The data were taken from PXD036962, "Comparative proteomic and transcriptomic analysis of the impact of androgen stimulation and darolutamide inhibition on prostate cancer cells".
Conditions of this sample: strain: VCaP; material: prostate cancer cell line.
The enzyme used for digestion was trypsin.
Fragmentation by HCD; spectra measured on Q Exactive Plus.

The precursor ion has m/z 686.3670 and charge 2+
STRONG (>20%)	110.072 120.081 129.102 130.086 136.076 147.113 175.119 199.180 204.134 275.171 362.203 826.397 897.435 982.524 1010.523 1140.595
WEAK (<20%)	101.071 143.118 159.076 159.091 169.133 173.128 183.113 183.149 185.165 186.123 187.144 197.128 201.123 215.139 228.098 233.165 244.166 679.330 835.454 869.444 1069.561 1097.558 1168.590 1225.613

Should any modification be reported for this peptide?
Negative.

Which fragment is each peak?
mz,ion
120.081,F immonium
129.102,y1-H2O
130.086,y1-NH3
147.113,y1
159.076,internal SA
173.128,internal IS-CO
183.113,internal IS-H2O
186.123,y2-H2O
201.123,internal IS
204.134,y2
275.171,y3
362.203,y4
679.330,b7
826.397,b8
869.444,a9
897.435,b9
982.524,a10
1010.523,b10
1069.561,a11
1097.558,b11
1140.595,a12
1168.590,b12
1225.613,b13

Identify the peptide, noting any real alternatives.
RGFGFGGFAISAGK
Reliability: confident